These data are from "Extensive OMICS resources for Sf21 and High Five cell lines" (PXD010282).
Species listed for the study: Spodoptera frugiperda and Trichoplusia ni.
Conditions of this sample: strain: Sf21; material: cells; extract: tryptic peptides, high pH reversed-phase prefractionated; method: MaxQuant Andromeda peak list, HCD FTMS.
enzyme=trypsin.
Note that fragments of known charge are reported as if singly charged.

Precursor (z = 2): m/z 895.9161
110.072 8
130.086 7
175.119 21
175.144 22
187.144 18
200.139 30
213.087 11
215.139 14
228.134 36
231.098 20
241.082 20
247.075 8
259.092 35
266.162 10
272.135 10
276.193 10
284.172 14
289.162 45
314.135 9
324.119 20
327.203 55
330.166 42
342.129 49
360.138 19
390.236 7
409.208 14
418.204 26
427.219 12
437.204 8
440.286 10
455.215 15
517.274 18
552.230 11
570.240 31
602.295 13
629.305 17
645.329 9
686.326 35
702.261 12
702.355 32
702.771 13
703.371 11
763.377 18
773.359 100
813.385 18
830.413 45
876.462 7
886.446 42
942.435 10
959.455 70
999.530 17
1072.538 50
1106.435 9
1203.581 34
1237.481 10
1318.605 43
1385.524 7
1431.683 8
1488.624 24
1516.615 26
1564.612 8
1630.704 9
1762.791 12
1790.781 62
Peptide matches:
1. EETLDMLEQGQVENR | confident, 99%
Mods: none
Calculated monoisotopic mass: 1789.8152 Da
Matched intensity: 54%
Bonds covered: 13 of 14
Observed mass: 1789.818 Da
Peaks accounted for: 959.455 (y8) | 1072.538 (y9) | 342.129 (b3-H2O) | 830.413 (y7) | 289.162 (y2) | 1318.605 (y11) | 330.166 (internal TLD) | 228.134 (internal QV) | 259.092 (b2) | 1203.581 (y10) | 702.355 (y6) | 570.240 (b5-H2O) | 200.139 (internal QV-CO) | 418.204 (y3) | 175.119 (y1) | 241.082 (b2-H2O) | 231.098 (a2) | 360.138 (b3) | 517.274 (y4) | 187.144 (internal TL-CO) | 813.385 (y7-NH3) | 455.215 (b4-H2O) | 215.139 (internal TL) | 602.295 (y10++) | 942.435 (y8-NH3) | 272.135 (y2-NH3) | 645.329 (y5) | 247.075 (internal DM) | 1431.683 (y12)